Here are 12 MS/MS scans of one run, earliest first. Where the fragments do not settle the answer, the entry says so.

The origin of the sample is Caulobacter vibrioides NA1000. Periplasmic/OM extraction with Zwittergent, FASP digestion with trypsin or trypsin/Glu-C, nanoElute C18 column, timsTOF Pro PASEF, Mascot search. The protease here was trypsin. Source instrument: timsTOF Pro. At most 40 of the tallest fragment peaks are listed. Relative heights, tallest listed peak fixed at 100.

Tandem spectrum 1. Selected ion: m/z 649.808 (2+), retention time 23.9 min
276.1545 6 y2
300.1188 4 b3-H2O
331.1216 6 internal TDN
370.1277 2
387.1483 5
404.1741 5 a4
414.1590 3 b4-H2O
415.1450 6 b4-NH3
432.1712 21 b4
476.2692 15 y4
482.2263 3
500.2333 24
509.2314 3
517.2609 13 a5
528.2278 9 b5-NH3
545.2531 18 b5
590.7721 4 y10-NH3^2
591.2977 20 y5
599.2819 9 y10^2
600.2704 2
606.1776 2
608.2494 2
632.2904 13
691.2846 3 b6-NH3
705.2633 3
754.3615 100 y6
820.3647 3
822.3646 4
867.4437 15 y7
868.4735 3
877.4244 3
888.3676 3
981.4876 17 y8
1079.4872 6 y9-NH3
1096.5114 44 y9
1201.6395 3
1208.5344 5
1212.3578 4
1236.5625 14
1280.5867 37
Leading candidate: TTDNIYDTVEK
Assignment confidence: 99%
Bonds covered: 8 of 10 | Termini: one end was not made by the enzyme | Order taken from the database: T8-V9, E10-K11

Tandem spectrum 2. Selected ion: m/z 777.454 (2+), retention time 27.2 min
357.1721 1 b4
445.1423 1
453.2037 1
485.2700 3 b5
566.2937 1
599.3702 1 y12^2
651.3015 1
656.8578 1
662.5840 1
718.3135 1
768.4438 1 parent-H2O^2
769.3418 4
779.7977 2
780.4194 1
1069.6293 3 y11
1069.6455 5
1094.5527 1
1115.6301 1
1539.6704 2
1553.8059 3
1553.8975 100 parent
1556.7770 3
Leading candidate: VAADKPTGVVVLTGAR
Assignment confidence: 60%
Runners-up: another sequence or form, probability 40%

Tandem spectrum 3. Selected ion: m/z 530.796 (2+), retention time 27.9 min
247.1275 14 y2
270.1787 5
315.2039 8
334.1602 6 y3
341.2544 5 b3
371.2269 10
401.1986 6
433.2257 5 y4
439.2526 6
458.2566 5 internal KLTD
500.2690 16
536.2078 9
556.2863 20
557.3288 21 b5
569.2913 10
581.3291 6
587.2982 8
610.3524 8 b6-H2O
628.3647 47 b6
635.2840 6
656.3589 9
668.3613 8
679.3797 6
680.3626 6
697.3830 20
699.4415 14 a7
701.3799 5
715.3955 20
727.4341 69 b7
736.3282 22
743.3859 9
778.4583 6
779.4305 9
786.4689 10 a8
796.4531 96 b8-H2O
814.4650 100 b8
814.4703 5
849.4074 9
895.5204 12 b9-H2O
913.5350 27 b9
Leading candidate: VKLTDAVSVE
Assignment confidence: 99%
Bonds covered: 6 of 9 | Termini: one end was not made by the enzyme | Order taken from the database: V1-L3, T4-D5

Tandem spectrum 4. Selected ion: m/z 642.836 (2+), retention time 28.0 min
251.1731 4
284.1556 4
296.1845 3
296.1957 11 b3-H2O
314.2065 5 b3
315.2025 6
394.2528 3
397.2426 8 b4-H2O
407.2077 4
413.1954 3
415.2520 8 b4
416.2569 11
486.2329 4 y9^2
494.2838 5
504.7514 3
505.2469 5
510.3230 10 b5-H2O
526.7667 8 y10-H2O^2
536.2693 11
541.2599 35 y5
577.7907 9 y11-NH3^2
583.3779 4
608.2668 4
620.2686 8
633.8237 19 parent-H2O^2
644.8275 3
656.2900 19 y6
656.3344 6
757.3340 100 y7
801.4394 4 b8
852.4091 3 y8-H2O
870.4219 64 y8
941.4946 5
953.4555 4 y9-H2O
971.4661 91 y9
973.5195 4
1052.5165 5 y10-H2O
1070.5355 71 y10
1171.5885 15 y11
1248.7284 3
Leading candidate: ITVTLTDGSSYK
Assignment confidence: 99%
Bonds covered: 8 of 11 | Termini: one end was not made by the enzyme | Order taken from the database: S9-K12

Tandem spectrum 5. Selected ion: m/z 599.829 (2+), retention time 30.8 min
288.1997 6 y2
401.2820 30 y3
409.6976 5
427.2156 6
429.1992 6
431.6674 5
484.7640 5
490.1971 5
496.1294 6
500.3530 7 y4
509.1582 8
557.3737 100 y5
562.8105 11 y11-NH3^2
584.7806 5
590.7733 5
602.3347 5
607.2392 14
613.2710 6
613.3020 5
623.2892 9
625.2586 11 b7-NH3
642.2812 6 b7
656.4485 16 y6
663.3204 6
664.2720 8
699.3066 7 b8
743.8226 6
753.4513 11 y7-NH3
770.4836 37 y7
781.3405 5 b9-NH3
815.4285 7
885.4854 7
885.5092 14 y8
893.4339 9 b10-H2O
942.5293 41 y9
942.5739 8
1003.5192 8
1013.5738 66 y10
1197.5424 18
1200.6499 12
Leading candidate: GQAGDNVGVLLR
Assignment confidence: 99%
Bonds covered: 9 of 11 | Termini: one end was not made by the enzyme | Order taken from the database: G1-Q2, L11-R12

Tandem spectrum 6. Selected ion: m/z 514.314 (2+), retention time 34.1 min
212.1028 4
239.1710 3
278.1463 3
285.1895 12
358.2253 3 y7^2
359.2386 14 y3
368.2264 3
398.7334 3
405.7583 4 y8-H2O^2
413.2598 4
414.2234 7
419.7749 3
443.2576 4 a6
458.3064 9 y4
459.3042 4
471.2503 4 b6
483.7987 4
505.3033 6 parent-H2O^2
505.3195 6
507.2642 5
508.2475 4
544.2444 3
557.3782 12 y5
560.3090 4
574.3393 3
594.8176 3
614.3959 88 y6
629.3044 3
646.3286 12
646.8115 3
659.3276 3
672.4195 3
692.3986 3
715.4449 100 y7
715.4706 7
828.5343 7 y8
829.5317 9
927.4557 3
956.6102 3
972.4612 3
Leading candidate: AGALTGVVALR
Assignment confidence: 99%
Bonds covered: 6 of 10 | Termini: one end was not made by the enzyme | Order taken from the database: A1-A3, A9-R11

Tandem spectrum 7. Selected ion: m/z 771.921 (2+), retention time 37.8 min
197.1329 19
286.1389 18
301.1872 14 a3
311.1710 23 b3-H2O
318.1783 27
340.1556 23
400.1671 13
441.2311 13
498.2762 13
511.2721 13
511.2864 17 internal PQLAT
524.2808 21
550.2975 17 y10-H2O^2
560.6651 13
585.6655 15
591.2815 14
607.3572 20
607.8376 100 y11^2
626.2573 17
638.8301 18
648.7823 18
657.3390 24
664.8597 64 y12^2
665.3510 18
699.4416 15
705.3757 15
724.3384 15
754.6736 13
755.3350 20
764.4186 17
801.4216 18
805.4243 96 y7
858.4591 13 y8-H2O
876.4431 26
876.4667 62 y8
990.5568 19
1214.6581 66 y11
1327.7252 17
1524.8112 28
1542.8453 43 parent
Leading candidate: ITNPQLATITDLDK
Assignment confidence: 85%
Runners-up: another sequence or form, probability 15%
Bonds covered: 4 of 13 | Termini: one end was not made by the enzyme | Order taken from the database: I1-T2, P4-L6, T8-K14

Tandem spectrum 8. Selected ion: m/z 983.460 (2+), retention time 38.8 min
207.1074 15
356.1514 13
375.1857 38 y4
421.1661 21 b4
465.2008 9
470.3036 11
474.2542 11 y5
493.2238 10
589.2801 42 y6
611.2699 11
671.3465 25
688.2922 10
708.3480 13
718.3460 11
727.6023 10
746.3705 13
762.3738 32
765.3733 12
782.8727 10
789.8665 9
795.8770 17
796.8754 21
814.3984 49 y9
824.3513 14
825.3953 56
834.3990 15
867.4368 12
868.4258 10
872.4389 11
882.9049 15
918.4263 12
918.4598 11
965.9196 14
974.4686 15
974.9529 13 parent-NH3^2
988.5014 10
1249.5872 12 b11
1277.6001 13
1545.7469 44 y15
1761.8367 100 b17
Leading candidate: SFADPSLDRYPGADVGIGE
Assignment confidence: 85%
Runners-up: another sequence or form, probability 15%
Bonds covered: 7 of 18 | Termini: one end was not made by the enzyme | Order taken from the database: S1-D4, P5-Y10, G12-A13, G16-I17, G18-E19

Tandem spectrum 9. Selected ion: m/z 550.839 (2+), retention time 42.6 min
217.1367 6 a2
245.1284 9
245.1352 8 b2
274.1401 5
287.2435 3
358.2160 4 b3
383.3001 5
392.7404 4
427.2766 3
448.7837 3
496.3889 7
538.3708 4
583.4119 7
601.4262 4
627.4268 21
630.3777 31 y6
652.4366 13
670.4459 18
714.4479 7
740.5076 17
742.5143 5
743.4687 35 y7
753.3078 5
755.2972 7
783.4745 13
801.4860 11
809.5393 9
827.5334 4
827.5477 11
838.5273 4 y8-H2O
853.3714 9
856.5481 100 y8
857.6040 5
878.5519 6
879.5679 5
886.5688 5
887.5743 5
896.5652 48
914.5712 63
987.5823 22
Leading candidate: MLLLLGAKLE
Assignment confidence: 40%
Runners-up: another sequence or form, probability 60%

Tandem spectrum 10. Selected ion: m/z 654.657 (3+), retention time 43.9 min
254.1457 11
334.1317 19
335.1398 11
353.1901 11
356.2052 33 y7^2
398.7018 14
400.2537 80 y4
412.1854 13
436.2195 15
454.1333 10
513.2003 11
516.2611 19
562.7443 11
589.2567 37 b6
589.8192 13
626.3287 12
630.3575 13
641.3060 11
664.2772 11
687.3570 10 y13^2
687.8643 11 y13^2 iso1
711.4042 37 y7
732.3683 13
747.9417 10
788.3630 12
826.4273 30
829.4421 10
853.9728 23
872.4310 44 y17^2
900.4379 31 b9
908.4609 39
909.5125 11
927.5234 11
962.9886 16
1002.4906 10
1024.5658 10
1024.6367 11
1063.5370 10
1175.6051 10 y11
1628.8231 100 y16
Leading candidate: FADPASPTLVVDPVDPGVK, carrying a potassium ion in place of a proton (+37.956 Da) at an undetermined site
Assignment confidence: 40%
Runners-up: another sequence or form, probability 60%

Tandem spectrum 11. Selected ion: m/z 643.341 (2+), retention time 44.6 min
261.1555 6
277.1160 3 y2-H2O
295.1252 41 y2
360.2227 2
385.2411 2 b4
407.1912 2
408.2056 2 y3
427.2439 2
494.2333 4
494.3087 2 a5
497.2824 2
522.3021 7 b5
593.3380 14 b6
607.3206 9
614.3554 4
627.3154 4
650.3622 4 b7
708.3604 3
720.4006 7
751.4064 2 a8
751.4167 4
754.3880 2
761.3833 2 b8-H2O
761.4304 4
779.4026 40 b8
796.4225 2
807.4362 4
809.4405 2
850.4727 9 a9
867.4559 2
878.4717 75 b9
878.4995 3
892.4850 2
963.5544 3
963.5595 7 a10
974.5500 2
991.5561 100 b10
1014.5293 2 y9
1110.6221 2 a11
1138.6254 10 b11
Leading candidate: ASIIHAGEVLFE
Assignment confidence: 99%
Bonds covered: 9 of 11 | Termini: one end was not made by the enzyme | Order taken from the database: A1-I3

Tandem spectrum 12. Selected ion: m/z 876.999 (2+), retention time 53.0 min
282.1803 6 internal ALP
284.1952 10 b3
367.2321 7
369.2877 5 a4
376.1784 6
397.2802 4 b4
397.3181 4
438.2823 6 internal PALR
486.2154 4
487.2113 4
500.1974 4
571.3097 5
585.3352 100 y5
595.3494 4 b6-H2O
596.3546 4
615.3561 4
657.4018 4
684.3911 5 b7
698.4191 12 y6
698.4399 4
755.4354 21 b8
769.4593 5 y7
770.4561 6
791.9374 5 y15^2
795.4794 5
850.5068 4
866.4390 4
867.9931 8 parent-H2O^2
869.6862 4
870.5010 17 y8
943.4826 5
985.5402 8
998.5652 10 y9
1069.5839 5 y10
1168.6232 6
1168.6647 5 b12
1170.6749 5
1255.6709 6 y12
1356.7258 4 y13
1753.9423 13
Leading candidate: GLLLTDAAQTALPALRE
Assignment confidence: 99%
Bonds covered: 10 of 16 | Termini: one end was not made by the enzyme | Order taken from the database: G1-L2, D6-A7, P13-E17